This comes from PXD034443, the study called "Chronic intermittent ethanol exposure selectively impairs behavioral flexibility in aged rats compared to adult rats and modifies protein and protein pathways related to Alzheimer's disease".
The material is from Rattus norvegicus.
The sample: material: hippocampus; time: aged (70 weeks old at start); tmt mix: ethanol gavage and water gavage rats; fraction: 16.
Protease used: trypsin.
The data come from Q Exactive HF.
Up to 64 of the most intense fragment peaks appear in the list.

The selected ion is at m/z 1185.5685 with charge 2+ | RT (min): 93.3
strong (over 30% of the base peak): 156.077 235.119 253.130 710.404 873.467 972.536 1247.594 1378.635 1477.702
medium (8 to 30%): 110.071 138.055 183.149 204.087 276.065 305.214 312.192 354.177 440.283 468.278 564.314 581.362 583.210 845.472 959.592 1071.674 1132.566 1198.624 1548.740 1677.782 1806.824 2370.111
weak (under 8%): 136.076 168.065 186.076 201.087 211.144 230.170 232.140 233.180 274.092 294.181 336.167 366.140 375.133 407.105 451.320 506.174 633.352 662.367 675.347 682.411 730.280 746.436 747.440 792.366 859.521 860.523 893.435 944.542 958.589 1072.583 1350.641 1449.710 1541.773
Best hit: (tmtpro)-YIEYVC(cam)DMVAEEPITPH
How sure: 99%
Could also be: none
Modified residues: a TMTpro tag on the N-terminus and carbamidomethylation on C6
Molecular formula: C100[13C]7H161N21[15N]2O33S2
Calculated mass: 2369.1244 Da
Precursor error: -0.8 ppm
Explained intensity: 83%
Cleavages seen: 15 of 16
Protein's organism: Rattus norvegicus
Precursor neutral mass: 2369.122 Da
Cleavage: one end was not made by the enzyme
Identified fragments:
immonium H: 110.071
immonium Y: 136.076
y(1): 156.077
int PI-CO: 183.149
int AE: 201.087
int PI: 211.144
y(2)-H2O: 235.119
y(2): 253.130
int C(cam)D: 276.065
int PIT-H2O: 294.181
whole tag: 305.214
int PIT: 312.192
y(3)-H2O: 336.167
y(3): 354.177
int VC(cam)D: 375.133
int C(cam)DM: 407.105
a(1): 440.283
b(1): 468.278
int VC(cam)DM: 506.174
y(5): 564.314
b(2): 581.362
y(6)-H2O: 675.347
a(3): 682.411
b(3): 710.404
a(4): 845.472
b(4): 873.467
y(8): 893.435
a(5): 944.542
b(5): 972.536
b(6): 1132.566
b(7): 1247.594
a(8): 1350.641
b(8): 1378.635
a(9): 1449.710
b(9): 1477.702
b(10): 1548.740
b(11): 1677.782
b(12): 1806.824